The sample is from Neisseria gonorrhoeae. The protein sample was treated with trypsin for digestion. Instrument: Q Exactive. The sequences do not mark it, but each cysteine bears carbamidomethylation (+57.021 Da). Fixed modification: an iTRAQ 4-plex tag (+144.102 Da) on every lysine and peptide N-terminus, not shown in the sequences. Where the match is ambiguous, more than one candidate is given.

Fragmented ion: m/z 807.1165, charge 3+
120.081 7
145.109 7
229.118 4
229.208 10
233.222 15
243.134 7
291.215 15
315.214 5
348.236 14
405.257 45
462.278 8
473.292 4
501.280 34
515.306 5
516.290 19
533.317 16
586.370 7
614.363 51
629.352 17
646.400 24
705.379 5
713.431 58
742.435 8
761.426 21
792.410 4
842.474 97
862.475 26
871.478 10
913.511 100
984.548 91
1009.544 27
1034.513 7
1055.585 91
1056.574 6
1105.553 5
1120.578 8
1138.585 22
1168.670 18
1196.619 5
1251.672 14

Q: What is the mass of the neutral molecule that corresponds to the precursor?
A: 2418.328 Da, calculated as (m/z − 1.00728) × 3.

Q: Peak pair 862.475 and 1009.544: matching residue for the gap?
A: Peak-to-peak difference 147.069; matches phenylalanine (F), residue mass 147.068.

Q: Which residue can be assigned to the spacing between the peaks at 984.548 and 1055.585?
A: The interval measures 71.037 and matches alanine (A), residue mass 71.037.

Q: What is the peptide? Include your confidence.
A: LGGEIVEAAAILEFTDLQGGK, 99%

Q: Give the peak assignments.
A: 913.511 b8+, 842.474 b7+, 984.548 b9+, 1055.585 b10+, 713.431 b6+, 614.363 b5+, 405.257 y3+, 501.280 b4+, 1009.544 y8+, 862.475 y7+, 646.400 y5+, 1138.585 y9+, 761.426 y6+, 516.290 y4-NH3+, 1168.670 b11+, 533.317 y4+, 291.215 y1+, 1251.672 y10+, 348.236 y2+, 1120.578 y9-H2O+, 243.134 internal EI, 120.081 imm F, 586.370 a5+, 145.109 tag ion, 515.306 y4-H2O+, 315.214 b2+, 229.118 internal VE
Likely interfering peptide: AVWQLEQGASVAGANSGWGNK (3+), giving 462.278 y3+, 629.352 b4+, 705.379 y5+, 742.435 b5+, 792.410 y6+, 871.478 b6+, 1034.513 y9+, 1105.553 y10+